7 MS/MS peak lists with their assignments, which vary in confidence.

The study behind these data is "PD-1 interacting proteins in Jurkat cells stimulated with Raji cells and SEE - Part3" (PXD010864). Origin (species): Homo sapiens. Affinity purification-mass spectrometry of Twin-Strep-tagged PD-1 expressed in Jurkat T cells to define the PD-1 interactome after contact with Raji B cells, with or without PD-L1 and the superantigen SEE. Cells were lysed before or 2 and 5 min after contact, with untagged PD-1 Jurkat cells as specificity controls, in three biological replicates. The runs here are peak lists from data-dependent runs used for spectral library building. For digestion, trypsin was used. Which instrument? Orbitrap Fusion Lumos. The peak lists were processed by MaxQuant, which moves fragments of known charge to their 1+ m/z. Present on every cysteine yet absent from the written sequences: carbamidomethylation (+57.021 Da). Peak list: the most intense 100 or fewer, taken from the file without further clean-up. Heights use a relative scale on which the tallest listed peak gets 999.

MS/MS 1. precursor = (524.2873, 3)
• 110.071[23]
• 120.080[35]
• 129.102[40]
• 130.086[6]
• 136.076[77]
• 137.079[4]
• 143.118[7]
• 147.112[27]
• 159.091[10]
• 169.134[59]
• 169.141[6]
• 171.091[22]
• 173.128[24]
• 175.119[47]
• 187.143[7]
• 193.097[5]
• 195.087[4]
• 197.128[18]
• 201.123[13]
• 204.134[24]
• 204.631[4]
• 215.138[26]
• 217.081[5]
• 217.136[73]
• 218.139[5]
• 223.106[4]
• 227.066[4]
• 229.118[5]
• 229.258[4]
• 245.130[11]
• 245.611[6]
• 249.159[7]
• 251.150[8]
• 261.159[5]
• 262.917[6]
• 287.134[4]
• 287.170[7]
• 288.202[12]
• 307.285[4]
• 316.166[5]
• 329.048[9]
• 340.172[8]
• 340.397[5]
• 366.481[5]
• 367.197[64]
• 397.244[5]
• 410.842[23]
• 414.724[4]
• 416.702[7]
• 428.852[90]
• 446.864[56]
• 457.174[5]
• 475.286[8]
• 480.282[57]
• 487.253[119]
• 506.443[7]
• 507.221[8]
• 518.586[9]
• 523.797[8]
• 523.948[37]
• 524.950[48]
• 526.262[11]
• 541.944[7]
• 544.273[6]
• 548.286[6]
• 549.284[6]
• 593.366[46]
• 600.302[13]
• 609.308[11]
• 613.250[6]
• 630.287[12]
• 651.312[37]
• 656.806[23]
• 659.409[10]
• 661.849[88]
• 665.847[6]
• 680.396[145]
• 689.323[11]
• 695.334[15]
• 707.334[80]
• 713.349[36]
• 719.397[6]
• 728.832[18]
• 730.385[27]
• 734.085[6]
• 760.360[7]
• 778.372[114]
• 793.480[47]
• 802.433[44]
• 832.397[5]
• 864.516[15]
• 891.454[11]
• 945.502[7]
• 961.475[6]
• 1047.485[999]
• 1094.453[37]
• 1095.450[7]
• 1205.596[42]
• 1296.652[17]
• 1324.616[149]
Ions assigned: 147.112: y1 +K, 204.134: y2 +G, 367.197: y3 +Y, 480.282: y4 +I, 593.366: y5 +L, 680.396: y6 +S, 793.480: y7 +L, 397.244: y7++, 864.516: y8 +A, 544.273: b5, 707.334: b6 +Y, 778.372: b7 +A, 891.454: b8 +L, 129.102: y1-H2O, 130.086: y1-NH3, 526.262: b5-H2O, 689.323: b6-H2O, 760.360: b7-H2O, 287.134: internal QGT, 136.076: immonium Y, 137.079: immonium Y 13C
Candidate peptides:
* KEQGTYALSLIYGK - near certain, 99%
Modified residues: none | Protein match: Tyrosine-protein kinase ZAP-70 (ZAP70, P43403) | Residues: 193-206

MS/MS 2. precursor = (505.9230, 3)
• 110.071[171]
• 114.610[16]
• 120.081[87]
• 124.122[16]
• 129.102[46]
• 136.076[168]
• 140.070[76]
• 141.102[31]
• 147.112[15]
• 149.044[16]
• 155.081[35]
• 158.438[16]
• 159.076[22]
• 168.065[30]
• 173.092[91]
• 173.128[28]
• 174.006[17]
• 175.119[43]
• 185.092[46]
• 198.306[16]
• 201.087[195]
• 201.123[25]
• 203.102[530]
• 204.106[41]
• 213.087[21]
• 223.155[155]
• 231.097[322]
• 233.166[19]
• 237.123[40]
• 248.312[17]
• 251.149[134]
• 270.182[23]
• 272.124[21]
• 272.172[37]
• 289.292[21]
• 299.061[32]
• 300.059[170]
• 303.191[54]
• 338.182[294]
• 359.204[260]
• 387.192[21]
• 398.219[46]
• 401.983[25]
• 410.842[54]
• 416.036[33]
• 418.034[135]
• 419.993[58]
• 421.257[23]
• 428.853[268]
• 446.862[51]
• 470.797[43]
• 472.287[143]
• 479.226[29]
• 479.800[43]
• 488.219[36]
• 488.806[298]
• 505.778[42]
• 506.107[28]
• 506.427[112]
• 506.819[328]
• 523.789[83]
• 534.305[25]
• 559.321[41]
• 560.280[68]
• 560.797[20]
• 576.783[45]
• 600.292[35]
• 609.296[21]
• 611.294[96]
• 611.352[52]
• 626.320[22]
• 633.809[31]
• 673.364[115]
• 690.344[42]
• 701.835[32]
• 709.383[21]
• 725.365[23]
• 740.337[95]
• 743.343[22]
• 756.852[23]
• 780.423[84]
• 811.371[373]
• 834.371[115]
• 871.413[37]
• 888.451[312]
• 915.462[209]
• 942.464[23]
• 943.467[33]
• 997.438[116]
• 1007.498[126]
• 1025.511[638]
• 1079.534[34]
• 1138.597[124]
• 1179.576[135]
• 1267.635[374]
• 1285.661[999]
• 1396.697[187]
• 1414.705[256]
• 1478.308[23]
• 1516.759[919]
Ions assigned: 175.119: y1 +R, 272.172: y2 +P, 359.204: y3 +S, 472.287: y4 +L, 559.321: y5 +S, 673.364: y6 +N, 888.451: y8 +SQ, 1025.511: y9 +H, 1138.597: y10 +L, 1285.661: y11 +F, 1414.705: y12 +E, 231.097: b2 +TE, 479.226: b8++, 1007.498: y9-H2O, 560.797: y10-H2O++, 1396.697: y12-H2O, 213.087: b2-H2O, 203.102: a2, 173.128: internal SL-CO, 185.092: internal SP, 201.123: internal SL, 223.155: internal LH-CO, 251.149: internal LH, 338.182: internal LHS, 398.219: internal FLH, 110.071: immonium H, 120.081: immonium F, 204.106: a2 13C
Candidate peptides:
* TEFLHSQNSLSPR - near certain, 99%
Modified residues: none | Protein match: Signal-induced proliferation-associated protein 1 (SIPA1, Q96FS4) | Residues: 829-841

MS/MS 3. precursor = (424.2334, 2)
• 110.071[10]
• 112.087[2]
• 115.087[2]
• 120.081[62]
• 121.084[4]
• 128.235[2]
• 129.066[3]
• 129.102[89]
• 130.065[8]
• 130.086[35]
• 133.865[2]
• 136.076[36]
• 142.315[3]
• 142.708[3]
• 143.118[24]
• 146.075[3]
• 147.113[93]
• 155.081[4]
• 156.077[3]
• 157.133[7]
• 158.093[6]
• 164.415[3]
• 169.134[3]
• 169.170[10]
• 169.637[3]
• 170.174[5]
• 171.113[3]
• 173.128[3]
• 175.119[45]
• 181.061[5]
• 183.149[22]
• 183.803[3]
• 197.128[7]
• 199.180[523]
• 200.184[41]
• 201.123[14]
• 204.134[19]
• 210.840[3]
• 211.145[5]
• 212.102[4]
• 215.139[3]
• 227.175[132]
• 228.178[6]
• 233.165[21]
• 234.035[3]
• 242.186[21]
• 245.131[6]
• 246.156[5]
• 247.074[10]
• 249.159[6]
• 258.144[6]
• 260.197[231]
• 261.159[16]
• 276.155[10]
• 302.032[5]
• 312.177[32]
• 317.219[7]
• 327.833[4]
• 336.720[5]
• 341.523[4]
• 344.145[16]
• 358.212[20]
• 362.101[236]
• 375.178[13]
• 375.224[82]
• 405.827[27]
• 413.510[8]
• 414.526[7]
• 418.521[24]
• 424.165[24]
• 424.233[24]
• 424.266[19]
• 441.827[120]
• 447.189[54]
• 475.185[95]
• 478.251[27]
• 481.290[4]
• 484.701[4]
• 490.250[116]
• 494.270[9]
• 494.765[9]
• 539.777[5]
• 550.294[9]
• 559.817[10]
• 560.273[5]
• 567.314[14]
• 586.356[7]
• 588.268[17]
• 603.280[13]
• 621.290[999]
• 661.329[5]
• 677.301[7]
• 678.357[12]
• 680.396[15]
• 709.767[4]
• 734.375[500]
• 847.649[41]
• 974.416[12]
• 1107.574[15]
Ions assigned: 147.113: y1 +K, 260.197: y2 +L, 375.224: y3 +D, 490.250: y4 +D, 621.290: y5 +M, 734.375: y6 +L, 227.175: b2 +LL, 358.212: b3 +M, 588.268: b5 +DD, 129.102: y1-H2O, 130.086: y1-NH3, 242.186: y2-H2O, 603.280: y5-H2O, 199.180: a2, 560.273: a5, 424.233: precursor++, 245.131: internal LM, 247.074: internal MD, 344.145: internal DDL, 362.101: internal MDD, 475.185: internal LMDD, 200.184: a2 13C, 228.178: b2 13C
Candidate peptides:
* LLMDDLK - near certain, 99%
Modified residues: none | Protein match: Long-chain-fatty-acid--CoA ligase 1 (ACSL1, P33121) | Residues: 350-356

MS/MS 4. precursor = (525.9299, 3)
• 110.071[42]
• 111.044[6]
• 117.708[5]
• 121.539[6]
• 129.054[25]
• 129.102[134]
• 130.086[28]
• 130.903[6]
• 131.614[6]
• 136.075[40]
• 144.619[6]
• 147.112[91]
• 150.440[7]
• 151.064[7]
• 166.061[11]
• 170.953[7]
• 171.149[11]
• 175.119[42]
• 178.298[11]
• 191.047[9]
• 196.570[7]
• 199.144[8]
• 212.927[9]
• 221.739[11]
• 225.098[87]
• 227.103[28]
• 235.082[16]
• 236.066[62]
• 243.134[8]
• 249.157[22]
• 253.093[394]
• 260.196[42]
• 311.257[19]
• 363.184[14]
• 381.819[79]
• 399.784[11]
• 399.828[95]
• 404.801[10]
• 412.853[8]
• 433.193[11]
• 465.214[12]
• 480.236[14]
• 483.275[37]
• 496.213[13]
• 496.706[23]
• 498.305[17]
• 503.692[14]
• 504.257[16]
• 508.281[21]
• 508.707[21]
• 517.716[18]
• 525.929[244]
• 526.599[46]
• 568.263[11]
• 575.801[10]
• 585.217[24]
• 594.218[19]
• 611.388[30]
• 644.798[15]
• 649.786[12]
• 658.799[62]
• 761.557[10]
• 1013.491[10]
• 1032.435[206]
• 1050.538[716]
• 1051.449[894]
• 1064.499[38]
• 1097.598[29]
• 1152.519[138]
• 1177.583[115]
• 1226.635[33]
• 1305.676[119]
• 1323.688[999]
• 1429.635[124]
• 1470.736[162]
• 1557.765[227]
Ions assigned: 147.112: y1 +K, 260.196: y2 +L, 498.305: y4 +TH, 611.388: y5 +L, 1097.598: y9, 1226.635: y10 +E, 1323.688: y11 +P, 253.093: b2 +DH, 594.218: b5 +PED, 658.799: b11++, 129.102: y1-H2O, 130.086: y1-NH3, 483.275: y8-NH3++, 1305.676: y11-H2O, 235.082: b2-H2O, 649.786: b11-H2O++, 225.098: a2, 525.929: precursor+++, 585.217: internal PEDQD, 110.071: immonium H
Candidate peptides:
* DHPEDQDKLTHLK - near certain, 99%
Modified residues: none | Protein match: Dedicator of cytokinesis protein 2 (DOCK2, Q92608) | Residues: 1558-1570

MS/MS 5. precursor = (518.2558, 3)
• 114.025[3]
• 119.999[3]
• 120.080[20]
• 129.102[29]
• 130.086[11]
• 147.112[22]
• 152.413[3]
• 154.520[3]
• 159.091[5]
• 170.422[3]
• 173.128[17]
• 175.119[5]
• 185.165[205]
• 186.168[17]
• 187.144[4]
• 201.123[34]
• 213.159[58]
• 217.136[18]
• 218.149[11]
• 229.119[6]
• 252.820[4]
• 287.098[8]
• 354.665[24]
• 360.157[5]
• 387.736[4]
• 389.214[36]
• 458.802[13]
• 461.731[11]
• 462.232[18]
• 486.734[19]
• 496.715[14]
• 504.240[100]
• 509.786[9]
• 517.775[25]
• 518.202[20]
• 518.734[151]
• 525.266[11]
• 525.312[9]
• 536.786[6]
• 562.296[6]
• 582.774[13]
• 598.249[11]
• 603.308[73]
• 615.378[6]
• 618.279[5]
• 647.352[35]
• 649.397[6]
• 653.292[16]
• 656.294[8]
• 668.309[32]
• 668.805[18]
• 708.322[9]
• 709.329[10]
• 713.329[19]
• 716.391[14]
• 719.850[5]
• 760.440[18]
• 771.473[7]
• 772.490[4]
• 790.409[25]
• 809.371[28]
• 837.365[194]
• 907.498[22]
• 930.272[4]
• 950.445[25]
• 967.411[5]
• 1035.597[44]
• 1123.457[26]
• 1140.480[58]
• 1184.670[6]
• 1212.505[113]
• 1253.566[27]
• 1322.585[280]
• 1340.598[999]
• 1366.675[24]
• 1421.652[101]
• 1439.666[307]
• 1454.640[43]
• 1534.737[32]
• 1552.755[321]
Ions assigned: 175.119: y1 +R, 389.214: y3 +DV, 504.240: y4 +D, 603.308: y5 +V, 950.445: b8, 525.266: b9++ +V, 582.774: b10++ +D, 1552.755: precursor, 120.080: immonium F
Candidate peptides:
* SSQRCLAFVDDVR - very likely, 90%
Modified residues: only the fixed ones | Protein match: KAT8 regulatory NSL complex subunit 2 (KANSL2, Q9H9L4) | Residues: 298-310

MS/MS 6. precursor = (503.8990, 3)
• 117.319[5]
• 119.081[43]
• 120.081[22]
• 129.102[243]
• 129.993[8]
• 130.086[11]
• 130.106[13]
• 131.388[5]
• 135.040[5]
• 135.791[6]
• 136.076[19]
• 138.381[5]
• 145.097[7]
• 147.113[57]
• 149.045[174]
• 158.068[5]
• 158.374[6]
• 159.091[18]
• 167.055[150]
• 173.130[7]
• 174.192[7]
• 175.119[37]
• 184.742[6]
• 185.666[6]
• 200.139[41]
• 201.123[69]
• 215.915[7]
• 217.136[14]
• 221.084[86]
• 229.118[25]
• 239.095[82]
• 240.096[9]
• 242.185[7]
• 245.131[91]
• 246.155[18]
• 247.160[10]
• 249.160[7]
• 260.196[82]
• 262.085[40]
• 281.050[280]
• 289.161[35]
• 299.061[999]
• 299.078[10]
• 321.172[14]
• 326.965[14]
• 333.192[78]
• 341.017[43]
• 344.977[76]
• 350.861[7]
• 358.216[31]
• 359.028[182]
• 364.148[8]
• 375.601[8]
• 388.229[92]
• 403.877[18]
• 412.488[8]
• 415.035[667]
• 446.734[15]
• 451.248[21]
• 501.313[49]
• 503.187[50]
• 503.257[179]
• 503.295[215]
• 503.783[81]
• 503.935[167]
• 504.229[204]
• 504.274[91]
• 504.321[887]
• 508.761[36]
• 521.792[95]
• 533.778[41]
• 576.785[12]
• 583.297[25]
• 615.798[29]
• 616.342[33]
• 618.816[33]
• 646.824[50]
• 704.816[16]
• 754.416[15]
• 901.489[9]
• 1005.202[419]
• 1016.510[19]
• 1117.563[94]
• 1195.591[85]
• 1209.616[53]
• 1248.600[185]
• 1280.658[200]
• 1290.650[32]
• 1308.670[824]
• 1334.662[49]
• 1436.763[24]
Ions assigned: 175.119: y1 +R, 321.172: y5++, 754.416: y6 +L, 901.489: y7 +F, 451.248: y7++, 1016.510: y8 +D, 508.761: y8++, 1117.563: y9 +T, 1248.600: y10 +M, 704.816: y11++ +C, 262.085: b2 +TC, 615.798: y10-H2O++, 120.081: immonium F
Candidate peptides:
* TCMTDFLHSLER - very likely, 90%
Modified residues: only the fixed ones | Protein match: Acetyl-CoA carboxylase 2 (ACACB, O00763) | Residues: 789-800

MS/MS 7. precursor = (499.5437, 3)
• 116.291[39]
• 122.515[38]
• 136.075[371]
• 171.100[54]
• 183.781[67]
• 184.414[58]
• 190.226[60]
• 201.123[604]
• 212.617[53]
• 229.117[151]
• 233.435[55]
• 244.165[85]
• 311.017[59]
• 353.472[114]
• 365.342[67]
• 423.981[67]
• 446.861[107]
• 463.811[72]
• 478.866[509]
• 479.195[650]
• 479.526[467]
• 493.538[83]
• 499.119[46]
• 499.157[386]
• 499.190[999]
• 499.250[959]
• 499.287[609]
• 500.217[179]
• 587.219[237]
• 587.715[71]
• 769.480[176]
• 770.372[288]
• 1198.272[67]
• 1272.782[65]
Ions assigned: 244.165: y2 +PK, 229.117: b2 +DL, 201.123: a2, 493.538: precursor-H2O+++
Candidate peptides:
* DLMEQCSNM(+15.99)QPK - long shot, 35%
* DLM(+15.99)EQCSNMQPK - long shot, 25%